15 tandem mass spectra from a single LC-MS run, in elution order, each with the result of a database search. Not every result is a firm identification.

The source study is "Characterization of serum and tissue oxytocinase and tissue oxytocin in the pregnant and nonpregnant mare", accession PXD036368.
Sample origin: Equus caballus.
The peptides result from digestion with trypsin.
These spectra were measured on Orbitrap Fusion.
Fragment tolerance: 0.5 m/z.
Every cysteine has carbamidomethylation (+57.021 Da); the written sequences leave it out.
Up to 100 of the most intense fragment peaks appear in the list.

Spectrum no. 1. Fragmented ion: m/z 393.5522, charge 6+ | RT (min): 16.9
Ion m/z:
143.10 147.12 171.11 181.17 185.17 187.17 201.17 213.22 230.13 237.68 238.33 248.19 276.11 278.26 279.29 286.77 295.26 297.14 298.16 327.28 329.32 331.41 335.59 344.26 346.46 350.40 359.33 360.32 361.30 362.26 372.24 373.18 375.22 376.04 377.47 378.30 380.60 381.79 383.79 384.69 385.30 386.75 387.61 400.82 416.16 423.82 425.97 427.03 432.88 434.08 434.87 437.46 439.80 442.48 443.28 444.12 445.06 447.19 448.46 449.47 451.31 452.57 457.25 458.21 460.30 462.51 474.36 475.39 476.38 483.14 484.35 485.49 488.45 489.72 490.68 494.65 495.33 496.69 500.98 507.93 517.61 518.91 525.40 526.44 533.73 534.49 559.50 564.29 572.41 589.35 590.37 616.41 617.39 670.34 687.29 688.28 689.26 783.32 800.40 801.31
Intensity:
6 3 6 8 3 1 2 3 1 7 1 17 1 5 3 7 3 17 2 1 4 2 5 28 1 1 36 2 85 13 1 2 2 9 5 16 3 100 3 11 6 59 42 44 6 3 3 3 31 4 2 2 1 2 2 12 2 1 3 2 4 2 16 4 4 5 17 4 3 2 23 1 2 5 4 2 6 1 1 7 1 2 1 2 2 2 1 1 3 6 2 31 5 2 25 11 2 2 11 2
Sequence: no peptide assigned
Measured neutral mass: 2355.270 Da

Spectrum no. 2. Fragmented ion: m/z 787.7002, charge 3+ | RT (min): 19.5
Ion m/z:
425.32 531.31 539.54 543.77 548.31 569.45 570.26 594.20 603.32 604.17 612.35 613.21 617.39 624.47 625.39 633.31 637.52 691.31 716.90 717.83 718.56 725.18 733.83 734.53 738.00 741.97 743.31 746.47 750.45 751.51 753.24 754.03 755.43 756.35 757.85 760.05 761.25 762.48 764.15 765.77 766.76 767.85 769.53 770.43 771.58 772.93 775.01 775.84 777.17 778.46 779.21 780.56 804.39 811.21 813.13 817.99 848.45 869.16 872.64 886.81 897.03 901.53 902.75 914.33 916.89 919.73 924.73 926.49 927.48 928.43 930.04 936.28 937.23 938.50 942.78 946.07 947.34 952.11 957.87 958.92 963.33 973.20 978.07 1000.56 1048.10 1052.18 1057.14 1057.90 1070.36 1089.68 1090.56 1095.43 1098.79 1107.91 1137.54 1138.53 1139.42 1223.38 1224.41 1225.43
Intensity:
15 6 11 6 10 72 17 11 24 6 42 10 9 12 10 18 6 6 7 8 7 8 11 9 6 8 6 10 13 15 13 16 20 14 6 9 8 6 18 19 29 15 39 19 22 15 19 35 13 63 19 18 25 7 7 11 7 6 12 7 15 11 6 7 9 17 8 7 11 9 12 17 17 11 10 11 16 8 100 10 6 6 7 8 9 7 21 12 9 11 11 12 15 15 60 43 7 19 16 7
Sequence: no confident match
Measured neutral mass: 2360.079 Da

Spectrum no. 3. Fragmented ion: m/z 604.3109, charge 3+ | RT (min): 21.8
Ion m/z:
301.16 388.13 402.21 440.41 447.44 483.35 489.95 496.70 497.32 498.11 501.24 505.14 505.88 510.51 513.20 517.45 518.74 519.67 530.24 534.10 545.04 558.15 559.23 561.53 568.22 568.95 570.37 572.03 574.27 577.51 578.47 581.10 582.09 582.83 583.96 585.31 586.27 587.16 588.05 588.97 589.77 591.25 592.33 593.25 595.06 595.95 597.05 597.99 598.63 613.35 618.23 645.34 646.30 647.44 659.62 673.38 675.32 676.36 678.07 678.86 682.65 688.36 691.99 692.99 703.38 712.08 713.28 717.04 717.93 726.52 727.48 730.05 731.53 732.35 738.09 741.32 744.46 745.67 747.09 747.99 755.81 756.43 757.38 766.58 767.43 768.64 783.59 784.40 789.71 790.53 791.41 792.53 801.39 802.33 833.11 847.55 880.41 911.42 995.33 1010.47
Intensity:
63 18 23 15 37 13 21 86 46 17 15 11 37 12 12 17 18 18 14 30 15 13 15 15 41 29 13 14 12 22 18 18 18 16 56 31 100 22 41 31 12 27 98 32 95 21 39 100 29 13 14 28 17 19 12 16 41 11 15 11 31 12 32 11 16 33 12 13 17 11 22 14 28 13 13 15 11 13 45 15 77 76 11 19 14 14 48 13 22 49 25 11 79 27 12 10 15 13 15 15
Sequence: HELTEISTVGVDTQPGK
Estimated probability: 95%
Elemental formula: C77H127N21O29
Share of listed intensity explained: 19%
Species: Equus caballus
Measured neutral mass: 1809.911 Da
Residues whose order the peaks leave open: H1-I6, P15-G16
Fragment ions: 301.16 is y3, 501.24 is y10^2+, 505.88 is b9^2+, 530.24 is y5, 545.04 is y11^2+, 583.96 is b11^2+, 645.34 is y6, 691.99 is b13^2+, 744.46 is y7, 755.81 is b14^2+, 801.39 is y8, 802.33 is y8 isotope, 833.11 is b16^2+, 911.42 is b8, 1010.47 is b9

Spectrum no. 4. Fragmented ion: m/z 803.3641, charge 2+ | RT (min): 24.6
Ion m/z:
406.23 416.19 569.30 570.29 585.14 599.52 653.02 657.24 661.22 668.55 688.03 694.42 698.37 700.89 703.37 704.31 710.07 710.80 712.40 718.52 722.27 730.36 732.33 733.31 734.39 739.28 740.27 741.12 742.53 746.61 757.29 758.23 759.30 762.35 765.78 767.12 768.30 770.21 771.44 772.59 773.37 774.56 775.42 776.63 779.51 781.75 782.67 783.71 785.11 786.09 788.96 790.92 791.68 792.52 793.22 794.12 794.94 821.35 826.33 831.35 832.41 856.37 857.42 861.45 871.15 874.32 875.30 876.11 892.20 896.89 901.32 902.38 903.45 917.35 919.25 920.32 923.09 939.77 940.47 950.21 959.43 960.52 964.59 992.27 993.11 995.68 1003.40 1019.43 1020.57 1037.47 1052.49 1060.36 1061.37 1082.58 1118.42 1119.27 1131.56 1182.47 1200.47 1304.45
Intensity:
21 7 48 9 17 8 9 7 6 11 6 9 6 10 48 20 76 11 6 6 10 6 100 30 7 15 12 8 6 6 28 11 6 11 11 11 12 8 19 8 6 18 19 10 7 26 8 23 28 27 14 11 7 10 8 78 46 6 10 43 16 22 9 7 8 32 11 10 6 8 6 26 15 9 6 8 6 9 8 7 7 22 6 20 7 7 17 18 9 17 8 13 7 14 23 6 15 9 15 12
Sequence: no confident match
Measured neutral mass: 1604.714 Da

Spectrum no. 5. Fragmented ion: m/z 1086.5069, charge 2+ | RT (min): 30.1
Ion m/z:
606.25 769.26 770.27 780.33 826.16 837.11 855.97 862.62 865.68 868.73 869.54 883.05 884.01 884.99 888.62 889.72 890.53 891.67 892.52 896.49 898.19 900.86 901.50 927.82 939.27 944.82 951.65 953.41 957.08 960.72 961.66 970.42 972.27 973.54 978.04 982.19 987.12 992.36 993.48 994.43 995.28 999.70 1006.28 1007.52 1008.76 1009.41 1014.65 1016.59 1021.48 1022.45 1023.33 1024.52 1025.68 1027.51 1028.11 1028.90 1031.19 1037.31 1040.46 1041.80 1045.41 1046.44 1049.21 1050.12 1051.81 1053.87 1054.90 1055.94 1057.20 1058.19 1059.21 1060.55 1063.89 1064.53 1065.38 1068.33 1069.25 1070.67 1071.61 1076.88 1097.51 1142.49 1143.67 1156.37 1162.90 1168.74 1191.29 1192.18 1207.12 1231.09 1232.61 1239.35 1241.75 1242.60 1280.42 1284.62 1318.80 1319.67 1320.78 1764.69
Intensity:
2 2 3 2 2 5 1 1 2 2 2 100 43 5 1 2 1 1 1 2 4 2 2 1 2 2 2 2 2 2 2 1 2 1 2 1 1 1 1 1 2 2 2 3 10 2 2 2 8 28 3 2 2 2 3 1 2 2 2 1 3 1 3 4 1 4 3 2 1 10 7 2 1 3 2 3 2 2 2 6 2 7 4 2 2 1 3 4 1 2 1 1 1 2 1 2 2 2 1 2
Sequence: no confident match
Measured neutral mass: 2170.999 Da

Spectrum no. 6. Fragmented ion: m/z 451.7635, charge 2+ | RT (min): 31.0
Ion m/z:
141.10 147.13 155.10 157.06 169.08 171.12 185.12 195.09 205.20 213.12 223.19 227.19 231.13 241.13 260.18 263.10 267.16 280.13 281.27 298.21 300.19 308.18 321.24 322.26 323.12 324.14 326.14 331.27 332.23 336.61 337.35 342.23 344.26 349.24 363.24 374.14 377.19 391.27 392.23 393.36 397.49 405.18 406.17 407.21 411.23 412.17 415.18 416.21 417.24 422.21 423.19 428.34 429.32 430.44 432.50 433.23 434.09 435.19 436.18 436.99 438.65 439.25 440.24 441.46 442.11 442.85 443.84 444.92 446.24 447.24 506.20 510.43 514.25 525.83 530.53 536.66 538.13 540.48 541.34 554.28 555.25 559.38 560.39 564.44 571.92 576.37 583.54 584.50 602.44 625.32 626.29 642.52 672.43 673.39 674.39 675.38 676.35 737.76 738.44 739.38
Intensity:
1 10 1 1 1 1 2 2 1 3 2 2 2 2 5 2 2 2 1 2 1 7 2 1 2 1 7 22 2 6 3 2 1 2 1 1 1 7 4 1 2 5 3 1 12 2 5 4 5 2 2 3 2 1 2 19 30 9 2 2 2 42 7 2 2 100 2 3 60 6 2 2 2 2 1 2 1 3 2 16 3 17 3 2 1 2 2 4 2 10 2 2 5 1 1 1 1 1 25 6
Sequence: ETLLDAIK
Estimated probability: 90%
Elemental formula: C40H71N9O14
Share of listed intensity explained: 60%
Measured neutral mass: 901.512 Da
Residues whose order the peaks leave open: E1-T2
Fragment ions: 147.13 is y1, 213.12 is b2-H2O, 260.18 is y2, 326.14 is b3-H2O, 331.27 is y3, 428.34 is y4-H2O, 439.25 is b4-H2O, 440.24 is b4-H2O isotope, 442.85 is p-H2O^2+, 446.24 is y4, 447.24 is y4 isotope, 554.28 is b5-H2O, 555.25 is b5-H2O isotope, 559.38 is y5, 560.39 is y5 isotope, 625.32 is b6-H2O, 626.29 is b6-H2O isotope, 672.43 is y6, 673.39 is y6 isotope, 738.44 is b7-H2O, 739.38 is b7-H2O isotope

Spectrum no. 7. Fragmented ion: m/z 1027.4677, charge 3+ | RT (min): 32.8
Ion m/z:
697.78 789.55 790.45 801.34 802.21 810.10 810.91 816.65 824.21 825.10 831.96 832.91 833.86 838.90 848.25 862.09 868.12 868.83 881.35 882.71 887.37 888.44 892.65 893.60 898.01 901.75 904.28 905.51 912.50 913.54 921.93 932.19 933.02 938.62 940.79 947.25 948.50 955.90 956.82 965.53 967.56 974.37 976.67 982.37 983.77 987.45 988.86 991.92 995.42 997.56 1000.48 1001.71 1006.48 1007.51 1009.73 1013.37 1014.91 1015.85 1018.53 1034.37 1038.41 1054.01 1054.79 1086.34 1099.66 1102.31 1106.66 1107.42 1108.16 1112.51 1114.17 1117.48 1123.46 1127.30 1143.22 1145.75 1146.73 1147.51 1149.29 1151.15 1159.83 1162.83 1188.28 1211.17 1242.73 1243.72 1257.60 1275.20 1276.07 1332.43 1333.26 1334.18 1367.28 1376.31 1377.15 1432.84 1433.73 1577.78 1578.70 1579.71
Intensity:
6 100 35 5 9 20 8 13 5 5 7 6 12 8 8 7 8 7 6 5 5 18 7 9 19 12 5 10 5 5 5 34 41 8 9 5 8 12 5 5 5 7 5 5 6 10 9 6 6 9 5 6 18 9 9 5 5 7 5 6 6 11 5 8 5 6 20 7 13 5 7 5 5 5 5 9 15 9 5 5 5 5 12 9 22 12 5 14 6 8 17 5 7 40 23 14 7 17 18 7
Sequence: no confident match
Measured neutral mass: 3079.381 Da

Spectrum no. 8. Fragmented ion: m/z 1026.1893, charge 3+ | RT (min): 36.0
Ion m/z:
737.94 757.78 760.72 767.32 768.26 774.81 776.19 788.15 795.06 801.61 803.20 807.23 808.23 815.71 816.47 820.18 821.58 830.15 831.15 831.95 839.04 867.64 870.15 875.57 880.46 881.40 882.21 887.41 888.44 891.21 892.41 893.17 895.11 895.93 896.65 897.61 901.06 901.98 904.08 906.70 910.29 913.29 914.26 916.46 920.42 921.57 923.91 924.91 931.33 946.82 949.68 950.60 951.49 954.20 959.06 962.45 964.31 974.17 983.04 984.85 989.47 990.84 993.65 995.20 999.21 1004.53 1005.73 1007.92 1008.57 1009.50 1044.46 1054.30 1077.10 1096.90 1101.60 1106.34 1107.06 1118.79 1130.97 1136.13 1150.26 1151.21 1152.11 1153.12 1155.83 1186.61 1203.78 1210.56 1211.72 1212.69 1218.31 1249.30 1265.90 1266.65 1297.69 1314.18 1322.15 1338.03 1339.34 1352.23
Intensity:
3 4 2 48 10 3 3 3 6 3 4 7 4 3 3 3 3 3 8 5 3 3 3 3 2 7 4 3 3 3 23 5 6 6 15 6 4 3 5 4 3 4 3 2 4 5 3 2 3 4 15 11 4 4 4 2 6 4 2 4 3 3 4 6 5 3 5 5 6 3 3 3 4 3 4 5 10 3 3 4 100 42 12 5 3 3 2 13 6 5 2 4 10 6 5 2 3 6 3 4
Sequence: unknown
Measured neutral mass: 3075.546 Da

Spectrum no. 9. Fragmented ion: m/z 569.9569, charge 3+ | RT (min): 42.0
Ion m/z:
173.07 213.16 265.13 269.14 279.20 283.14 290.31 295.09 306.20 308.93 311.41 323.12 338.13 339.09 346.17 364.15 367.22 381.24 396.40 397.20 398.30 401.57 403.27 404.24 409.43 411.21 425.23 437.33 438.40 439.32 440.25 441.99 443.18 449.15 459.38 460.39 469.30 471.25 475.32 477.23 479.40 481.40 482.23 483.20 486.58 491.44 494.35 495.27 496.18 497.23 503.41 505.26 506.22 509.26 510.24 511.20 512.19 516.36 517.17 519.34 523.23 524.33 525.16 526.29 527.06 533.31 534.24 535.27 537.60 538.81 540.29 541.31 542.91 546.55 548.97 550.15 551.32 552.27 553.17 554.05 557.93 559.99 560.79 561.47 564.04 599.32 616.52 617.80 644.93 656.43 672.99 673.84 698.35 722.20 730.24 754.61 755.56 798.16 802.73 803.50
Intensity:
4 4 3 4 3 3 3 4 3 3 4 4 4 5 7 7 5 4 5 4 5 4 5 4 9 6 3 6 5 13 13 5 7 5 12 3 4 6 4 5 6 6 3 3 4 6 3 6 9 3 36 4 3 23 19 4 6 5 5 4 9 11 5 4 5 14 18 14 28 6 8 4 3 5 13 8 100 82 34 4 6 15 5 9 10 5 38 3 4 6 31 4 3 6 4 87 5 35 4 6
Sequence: ISYLGERRGEAWDR
Estimated probability: 70%
Measured neutral mass: 1706.849 Da
Fragment ions: 364.15 is b3, 459.38 is b4-H2O or y3-NH3, 477.23 is b4, 503.41 is y12^3+, 523.23 is y8^2+, 534.24 is b5, 564.04 is p-H2O^3+, 616.52 is y10^2+, 672.99 is y11^2+, 754.61 is y12^2+, 798.16 is y13^2+

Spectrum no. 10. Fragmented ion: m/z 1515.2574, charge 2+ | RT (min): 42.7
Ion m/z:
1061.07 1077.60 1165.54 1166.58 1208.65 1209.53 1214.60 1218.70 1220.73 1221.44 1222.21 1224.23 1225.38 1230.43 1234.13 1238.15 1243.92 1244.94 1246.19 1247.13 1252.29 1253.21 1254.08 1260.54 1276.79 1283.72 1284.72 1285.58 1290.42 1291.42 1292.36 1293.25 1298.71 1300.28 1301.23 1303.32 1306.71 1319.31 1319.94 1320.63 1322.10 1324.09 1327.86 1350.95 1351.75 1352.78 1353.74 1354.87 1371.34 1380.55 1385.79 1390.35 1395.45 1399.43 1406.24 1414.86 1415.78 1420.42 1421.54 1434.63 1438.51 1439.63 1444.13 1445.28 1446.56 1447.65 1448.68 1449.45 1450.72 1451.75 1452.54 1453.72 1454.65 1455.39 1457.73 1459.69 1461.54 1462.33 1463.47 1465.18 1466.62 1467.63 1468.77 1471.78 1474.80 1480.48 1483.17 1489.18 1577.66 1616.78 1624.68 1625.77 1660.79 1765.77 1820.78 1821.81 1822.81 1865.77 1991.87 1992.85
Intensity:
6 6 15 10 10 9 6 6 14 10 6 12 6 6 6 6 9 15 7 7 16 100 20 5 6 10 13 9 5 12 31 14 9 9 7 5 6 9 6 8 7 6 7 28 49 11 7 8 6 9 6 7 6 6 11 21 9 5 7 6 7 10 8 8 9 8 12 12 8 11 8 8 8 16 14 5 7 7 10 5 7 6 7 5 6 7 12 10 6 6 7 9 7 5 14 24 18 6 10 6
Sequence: unassigned
Measured neutral mass: 3028.500 Da

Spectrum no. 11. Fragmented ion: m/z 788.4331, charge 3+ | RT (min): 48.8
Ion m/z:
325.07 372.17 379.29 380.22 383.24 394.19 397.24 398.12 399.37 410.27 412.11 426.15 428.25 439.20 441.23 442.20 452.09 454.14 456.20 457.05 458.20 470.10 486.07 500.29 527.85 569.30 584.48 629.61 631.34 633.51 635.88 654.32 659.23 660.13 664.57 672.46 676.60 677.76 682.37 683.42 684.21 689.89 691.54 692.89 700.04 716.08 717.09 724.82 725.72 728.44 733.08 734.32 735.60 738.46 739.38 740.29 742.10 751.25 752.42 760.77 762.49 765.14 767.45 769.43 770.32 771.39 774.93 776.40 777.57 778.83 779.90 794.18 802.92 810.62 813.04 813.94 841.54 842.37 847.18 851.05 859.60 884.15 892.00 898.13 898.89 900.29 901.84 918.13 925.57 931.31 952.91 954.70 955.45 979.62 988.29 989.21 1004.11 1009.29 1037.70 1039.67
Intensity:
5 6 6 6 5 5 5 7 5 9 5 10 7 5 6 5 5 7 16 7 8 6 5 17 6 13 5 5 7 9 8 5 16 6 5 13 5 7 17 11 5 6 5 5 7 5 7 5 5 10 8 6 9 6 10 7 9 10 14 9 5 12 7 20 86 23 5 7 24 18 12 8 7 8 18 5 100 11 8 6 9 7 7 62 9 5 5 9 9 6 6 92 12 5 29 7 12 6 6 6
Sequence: LGDAVILGAGQLFQAQQDLLHR
Estimated probability: 90%
Elemental formula: C105H171N31O31
Share of listed intensity explained: 32%
Species: Equus caballus
Measured neutral mass: 2362.277 Da
Residues whose order the peaks leave open: L1-A4, G10-R22
Fragment ions: 456.20 is b5, 569.30 is b6, 682.37 is b7, 739.38 is b8, 777.57 is y13^2+, 813.04 is y14^2+, 841.54 is y15^2+, 898.13 is y16^2+, 954.70 is y17^2+, 1004.11 is y18^2+

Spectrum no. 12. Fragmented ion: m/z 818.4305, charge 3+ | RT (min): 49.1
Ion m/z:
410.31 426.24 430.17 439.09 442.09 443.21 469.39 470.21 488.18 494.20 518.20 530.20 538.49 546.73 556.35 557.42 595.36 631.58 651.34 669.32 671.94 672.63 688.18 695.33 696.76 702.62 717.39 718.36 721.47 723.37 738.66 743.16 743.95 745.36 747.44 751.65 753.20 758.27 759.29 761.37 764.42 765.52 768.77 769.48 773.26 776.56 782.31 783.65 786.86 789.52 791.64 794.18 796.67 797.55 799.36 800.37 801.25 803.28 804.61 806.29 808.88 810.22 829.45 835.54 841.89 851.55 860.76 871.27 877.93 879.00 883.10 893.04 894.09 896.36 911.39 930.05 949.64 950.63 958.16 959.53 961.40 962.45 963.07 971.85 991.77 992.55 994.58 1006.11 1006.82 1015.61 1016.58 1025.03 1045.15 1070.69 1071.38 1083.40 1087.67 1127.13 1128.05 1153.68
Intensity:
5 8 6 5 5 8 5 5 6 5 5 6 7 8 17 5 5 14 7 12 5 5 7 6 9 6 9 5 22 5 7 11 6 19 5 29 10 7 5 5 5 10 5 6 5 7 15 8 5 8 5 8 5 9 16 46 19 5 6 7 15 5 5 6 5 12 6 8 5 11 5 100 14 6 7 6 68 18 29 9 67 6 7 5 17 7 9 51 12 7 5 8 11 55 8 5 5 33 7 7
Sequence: SLLELIPELTEKEEAYTSIM(+15.99)K
Estimated probability: 98%
Elemental formula: C109H181N23O38S
Share of listed intensity explained: 33%
Species: Equus caballus
Measured neutral mass: 2452.270 Da
Residues whose order the peaks leave open: S1-L2, P7-E13, S18-K21
Fragment ions: 443.21 is b4, 494.20 is y4, 556.35 is b5, 557.42 is b5 isotope, 595.36 is y5, 669.32 is b6, 758.27 is y6, 829.45 is y7, 893.04 is y15^2+, 949.64 is y16^2+, 958.16 is y8, 1006.11 is y17^2+, 1070.69 is y18^2+, 1127.13 is y19^2+

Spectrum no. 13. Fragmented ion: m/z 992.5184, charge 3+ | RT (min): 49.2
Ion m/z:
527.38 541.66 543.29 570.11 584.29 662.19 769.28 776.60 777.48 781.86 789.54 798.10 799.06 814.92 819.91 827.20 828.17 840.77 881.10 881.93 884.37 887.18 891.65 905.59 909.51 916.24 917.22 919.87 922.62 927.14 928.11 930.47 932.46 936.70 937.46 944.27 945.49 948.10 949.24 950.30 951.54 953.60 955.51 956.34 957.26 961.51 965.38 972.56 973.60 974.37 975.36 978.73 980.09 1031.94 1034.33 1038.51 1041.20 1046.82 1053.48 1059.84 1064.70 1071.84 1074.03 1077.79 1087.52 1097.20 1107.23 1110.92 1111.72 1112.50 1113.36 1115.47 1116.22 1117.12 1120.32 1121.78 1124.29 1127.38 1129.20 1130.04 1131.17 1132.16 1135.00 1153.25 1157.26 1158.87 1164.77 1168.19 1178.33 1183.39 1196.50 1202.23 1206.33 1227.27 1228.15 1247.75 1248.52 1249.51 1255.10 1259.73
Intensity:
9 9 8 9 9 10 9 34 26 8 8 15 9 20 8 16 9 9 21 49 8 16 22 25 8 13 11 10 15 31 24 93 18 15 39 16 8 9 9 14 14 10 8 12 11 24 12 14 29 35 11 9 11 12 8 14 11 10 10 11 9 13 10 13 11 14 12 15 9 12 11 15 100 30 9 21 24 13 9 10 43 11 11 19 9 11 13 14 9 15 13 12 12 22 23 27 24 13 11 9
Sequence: no reliable match
Measured neutral mass: 2974.533 Da

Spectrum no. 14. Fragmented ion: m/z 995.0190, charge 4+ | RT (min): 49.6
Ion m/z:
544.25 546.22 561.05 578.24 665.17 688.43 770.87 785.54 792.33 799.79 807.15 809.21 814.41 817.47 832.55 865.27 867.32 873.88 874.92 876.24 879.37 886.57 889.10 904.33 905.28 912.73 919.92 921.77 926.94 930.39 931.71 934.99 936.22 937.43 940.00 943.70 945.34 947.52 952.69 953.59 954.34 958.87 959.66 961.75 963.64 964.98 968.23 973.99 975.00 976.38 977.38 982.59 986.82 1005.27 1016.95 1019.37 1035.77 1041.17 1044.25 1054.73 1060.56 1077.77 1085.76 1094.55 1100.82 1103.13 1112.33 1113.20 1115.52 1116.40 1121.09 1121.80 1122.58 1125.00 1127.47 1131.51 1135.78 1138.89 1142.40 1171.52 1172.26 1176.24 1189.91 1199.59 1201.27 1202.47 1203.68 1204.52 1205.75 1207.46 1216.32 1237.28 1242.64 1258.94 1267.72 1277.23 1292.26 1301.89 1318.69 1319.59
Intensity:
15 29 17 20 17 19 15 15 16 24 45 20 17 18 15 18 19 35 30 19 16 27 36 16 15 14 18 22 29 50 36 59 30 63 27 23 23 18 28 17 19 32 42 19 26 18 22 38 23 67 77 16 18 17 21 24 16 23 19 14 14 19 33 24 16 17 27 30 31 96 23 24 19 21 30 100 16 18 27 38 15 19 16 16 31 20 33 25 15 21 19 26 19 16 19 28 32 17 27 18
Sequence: not identified
Measured neutral mass: 3976.047 Da

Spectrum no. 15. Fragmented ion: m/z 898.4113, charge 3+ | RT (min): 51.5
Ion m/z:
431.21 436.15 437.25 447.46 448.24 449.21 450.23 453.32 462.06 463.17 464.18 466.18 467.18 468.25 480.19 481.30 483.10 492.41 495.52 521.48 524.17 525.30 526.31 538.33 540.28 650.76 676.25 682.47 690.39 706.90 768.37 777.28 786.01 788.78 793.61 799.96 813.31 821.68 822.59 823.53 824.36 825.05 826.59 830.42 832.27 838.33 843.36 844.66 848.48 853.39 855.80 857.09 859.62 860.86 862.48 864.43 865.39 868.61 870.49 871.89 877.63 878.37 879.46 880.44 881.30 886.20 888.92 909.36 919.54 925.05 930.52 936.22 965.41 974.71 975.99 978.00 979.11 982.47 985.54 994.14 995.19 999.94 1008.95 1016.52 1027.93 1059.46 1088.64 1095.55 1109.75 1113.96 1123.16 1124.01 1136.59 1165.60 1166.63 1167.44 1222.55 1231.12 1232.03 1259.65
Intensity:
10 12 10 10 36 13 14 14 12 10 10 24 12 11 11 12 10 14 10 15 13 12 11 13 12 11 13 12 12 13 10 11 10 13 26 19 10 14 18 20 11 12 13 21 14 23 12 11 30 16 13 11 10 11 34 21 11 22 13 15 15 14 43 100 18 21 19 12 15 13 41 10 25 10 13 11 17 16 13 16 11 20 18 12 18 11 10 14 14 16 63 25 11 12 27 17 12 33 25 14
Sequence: no reliable match
Measured neutral mass: 2692.212 Da